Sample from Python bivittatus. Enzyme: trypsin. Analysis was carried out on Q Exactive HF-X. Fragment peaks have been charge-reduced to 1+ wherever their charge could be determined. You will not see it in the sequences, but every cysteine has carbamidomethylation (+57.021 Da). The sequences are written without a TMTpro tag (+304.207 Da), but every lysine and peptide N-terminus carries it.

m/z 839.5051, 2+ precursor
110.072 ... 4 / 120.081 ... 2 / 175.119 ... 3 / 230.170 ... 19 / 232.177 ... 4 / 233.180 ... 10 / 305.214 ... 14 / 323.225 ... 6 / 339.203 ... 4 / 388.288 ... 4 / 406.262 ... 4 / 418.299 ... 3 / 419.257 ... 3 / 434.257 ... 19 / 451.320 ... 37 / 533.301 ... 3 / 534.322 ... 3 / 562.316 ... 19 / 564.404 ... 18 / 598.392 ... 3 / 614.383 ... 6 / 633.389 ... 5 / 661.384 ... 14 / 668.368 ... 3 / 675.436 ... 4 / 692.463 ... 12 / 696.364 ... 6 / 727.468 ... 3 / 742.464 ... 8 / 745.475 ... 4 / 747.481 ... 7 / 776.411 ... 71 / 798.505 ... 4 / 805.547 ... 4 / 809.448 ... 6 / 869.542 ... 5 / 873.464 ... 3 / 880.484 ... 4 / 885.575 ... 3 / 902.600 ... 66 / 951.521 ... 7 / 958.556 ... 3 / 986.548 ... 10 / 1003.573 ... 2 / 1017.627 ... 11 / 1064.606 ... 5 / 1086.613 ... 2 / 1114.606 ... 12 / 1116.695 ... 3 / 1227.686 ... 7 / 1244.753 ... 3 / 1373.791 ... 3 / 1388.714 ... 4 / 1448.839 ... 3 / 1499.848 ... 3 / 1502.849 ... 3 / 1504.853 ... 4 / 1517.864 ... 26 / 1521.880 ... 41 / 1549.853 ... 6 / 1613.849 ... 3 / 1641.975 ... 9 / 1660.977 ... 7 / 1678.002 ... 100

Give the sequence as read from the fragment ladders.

Given a precursor m/z of 839.5051 and a charge of 2+, the neutral mass equals 1676.996 Da.

y ladder from the C-terminus, baseline water + proton = 19.018:
y1 451.320: +432.302 = K(+304.21)
y2 564.404: +113.084 = L/I
y3 692.463: +128.059 = Q
y4 805.547: +113.084 = L/I
y5 902.600: +97.053 = P
y6 1017.627: +115.027 = D
y7 1116.695: +99.068 = V
y8 1244.753: +128.058 = Q
Interval from the last y ion to the full peptide (MH+): 433.25 = E with the terminal +304.21

b ions: N-terminus first, starting mass one proton (1.007):
b1 434.257: +433.250 = E with the terminal +304.21
b2 562.316: +128.059 = Q
b3 661.384: +99.068 = V
b4 776.411: +115.027 = D
b5 873.464: +97.053 = P
b6 986.548: +113.084 = L/I
b7 1114.606: +128.058 = Q
b8 1227.686: +113.080 = L/I
(MH+ - H2O) less the final b ion: 432.31 = K(+304.21)

The sequence assigned to this spectrum is EQVDPLQLK, and its computed mass is 1676.996 Da. Note that the steps do not separate L from I.

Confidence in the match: 99%
Annotated peaks: {"y1 +K": 451.320, "y2 +L": 564.404, "y3 +Q": 692.463, "y4 +L": 805.547, "y5 +P": 902.600, "y6 +D": 1017.627, "y7 +V": 1116.695, "y8 +Q": 1244.753, "b1 +E": 434.257, "b2 +Q": 562.316, "b3 +V": 661.384, "b4 +D": 776.411, "b5 +P": 873.464, "b6 +L": 986.548, "b7 +Q": 1114.606, "b8 +L": 1227.686, "y3-NH3": 675.436, "y5-NH3": 885.575, "a1": 406.262, "a2": 534.322, "a3": 633.389, "a6": 958.556, "a7": 1086.613, "parent": 1678.002, "PLQ internal": 339.203, "whole tag": 305.214}